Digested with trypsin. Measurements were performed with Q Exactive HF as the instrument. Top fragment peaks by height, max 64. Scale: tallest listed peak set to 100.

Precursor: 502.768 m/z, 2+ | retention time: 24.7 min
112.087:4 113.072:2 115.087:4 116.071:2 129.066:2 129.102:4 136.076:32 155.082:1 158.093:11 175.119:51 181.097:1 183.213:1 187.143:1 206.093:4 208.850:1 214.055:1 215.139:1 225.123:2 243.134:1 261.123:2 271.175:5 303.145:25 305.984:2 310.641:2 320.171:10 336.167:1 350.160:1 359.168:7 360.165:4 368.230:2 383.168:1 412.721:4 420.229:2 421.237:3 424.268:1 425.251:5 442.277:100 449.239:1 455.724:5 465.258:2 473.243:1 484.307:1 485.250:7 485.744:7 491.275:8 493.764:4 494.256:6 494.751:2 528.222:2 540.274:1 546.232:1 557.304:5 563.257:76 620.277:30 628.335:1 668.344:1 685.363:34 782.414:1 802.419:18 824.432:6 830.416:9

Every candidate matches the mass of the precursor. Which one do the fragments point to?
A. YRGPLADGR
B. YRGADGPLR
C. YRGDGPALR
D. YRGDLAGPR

Answer: B
Totals of matched b and y ions: 6 for A, 12 for B, 7 for C and 6 for D.

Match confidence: very strong
Peaks accounted for: 112.087: Imm-R-NH3, 129.066: GA internal, 136.076: Imm-Y, 155.082: GP internal, 158.093: y1-NH3, 175.119: y1, 271.175: y2-NH3, 303.145: b2-NH3, 310.641: b6++, 320.171: b2, 350.160: b7-H2O++, 359.168: b7++, 360.165: b3-NH3, 368.230: y3-NH3, 412.721: y8-NH3++, 421.237: y8++, 424.268: y4-H2O, 425.251: y4-NH3, 442.277: y4, 493.764: prec-H2O++, 494.256: prec-NH3++, 540.274: y5-NH3, 546.232: b5-NH3, 557.304: y5, 563.257: b5, 620.277: b6, 628.335: y6, 685.363: y7, 802.419: a8, 824.432: y8-NH3, 830.416: b8